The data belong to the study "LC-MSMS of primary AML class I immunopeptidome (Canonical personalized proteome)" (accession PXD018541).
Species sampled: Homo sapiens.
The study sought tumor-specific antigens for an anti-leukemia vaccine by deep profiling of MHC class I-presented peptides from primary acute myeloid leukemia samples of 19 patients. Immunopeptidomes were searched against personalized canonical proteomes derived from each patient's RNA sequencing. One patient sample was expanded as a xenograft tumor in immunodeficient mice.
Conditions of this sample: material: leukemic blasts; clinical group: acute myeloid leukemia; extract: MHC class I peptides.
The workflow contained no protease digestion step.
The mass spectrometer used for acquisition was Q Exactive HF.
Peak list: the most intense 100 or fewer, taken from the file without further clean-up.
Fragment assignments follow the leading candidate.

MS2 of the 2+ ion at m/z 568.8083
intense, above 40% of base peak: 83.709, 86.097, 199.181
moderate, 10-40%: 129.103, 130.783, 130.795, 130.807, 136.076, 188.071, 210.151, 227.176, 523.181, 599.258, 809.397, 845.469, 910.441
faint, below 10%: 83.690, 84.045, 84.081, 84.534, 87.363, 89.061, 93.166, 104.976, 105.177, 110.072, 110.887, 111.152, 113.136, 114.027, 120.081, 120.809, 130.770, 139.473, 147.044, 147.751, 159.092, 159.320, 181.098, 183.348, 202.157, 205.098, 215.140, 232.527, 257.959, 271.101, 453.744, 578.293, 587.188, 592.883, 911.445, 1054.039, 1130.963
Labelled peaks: 86.097 -> imm(L/I); 199.181 -> a2; 910.441 -> y7; 227.176 -> b2; 809.397 -> y6; 599.258 -> y4; 205.098 -> y1; 110.072 -> imm(H); 911.445 -> y7 isotope; 84.045 -> imm(E-H2O); 159.092 -> imm(W)
Peptide matches:
1. IITPIHEQW, 98%
Modified residues: none; Elemental formula: C54H81N13O14; Intensity explained: 39%; Cleavages seen: 4 of 8; Source protein: Proteasome inhibitor PI31 subunit (PSMF1, Q92530); Residues: 138-146; Taxon: Homo sapiens; Measured neutral mass: 1135.602 Da; Residues the ladder does not order: P4-I5, H6-Q8